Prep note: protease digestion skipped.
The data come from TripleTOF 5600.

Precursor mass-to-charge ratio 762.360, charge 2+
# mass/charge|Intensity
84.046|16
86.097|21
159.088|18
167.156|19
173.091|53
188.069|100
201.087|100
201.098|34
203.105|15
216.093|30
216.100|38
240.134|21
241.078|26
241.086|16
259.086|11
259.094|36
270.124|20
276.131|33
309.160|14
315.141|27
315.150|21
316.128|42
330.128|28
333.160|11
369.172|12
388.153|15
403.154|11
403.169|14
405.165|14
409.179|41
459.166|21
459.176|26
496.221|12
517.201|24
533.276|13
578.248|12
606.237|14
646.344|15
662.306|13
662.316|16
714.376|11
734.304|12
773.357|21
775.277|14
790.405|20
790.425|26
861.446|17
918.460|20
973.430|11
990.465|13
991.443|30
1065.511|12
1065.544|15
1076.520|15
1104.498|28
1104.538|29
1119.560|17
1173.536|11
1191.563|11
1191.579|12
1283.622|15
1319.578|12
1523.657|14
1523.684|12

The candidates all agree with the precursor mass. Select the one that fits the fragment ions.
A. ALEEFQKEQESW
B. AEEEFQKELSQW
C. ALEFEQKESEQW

Answer: B
Tally of matched b and y ions: 0 for A, 15 for B and 2 for C.

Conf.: firm
Ions assigned:
- 333.160: y2
- 533.276: y4
- 662.316: y5
- 790.405: y6
- 918.460: y7
- 1065.544: y8
- 201.087: b2
- 330.128: b3
- 459.176: b4
- 606.237: b5
- 734.304: b6
- 991.443: b8
- 496.221: b8²⁺
- 1104.538: b9
- 1191.563: b10
- 315.150: y2-H2O
- 316.128: y2-NH3
- 403.154: y3-NH3
- 973.430: b8-H2O
- 1173.536: b10-H2O
- 173.091: a2
- 578.248: a5
- 84.046: Imm-E-H2O
- 86.097: Imm-L/I